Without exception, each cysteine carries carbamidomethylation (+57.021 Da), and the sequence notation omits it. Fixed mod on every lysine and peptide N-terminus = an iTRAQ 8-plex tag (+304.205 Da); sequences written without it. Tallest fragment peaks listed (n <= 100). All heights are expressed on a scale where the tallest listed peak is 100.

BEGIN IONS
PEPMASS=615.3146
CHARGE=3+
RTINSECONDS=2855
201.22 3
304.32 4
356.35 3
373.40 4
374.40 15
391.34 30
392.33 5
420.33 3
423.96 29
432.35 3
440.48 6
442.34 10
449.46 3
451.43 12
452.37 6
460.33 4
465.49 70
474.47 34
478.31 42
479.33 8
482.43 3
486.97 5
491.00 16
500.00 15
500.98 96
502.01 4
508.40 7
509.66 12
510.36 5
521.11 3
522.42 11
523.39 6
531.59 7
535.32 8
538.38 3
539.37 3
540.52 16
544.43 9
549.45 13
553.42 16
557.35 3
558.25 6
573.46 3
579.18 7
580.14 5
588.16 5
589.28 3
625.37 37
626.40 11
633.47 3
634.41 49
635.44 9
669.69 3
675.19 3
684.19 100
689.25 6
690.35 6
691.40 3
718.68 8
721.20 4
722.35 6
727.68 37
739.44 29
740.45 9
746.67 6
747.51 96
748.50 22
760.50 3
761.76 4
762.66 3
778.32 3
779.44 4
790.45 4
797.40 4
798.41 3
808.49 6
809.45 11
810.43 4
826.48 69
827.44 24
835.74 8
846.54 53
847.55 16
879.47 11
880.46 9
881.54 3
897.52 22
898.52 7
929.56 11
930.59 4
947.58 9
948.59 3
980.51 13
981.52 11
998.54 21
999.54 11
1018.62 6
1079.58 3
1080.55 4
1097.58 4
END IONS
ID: DDVIVTASNFSSER (prob. 0.99)
Modified residues: only the fixed ones; Formula: C71[13C]7H126N21[15N]O29; Monoisotopic mass: 1842.9266 Da; Precursor error: -2.5 ppm; Share of listed intensity explained: 76%; Protein match: GTP-binding protein 1 (Gtpbp1, D2XV59); Precursor neutral mass: 1842.922 Da
Annotation: {"b(10)++": 684.19, "b(7)-H2O++": 500.98, "b(4)": 747.51, "y(7)": 826.48, "b(5)": 846.54, "b(3)": 634.41, "y(4)": 478.31, "b(11)++": 727.68, "y(5)": 625.37, "b(6)++": 474.47, "y(3)": 391.34, "b(5)++": 423.96, "y(6)": 739.44, "y(7) isotope": 827.44, "y(8)": 897.52, "b(4) isotope": 748.50, "y(9)": 998.54, "y(9)-H2O++": 491.00, "b(5) isotope": 847.55, "b(8)++": 553.42, "y(10)-H2O++": 540.52, "y(9)++": 500.00, "y(9)-H2O": 980.51, "y(10)++": 549.45, "y(7)-NH3": 809.45, "y(9) isotope": 999.54, "y(5) isotope": 626.40, "y(8)-H2O": 879.47, "b(6)-H2O": 929.56, "b(6)": 947.58, "y(6) isotope": 740.45, "b(8)-H2O++": 544.43, "b(3) isotope": 635.44, "b(2)": 535.32, "b(11)-H2O++": 718.68, "b(13)++": 835.74, "y(4) isotope": 479.33, "y(8) isotope": 898.52, "y(6)-NH3": 722.35, "b(7)": 1018.62, "y(4)-H2O": 460.33, "b(6)-H2O isotope": 930.59, "y(7)-NH3 isotope": 810.43, "y(2)": 304.32, "y(10)": 1097.58, "y(8)++": 449.46, "b(1)": 420.33, "b(6) isotope": 948.59}

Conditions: The sample under study is from Rattus rattus. Experimental condition: material: INS-1E insulinoma cells; strain: INS-1E. Proteins were subjected to digestion with trypsin. MS instrument: LTQ Orbitrap Velos | fragmentation: CID. Low-resolution MS/MS; allow 0.5 m/z on fragment masses.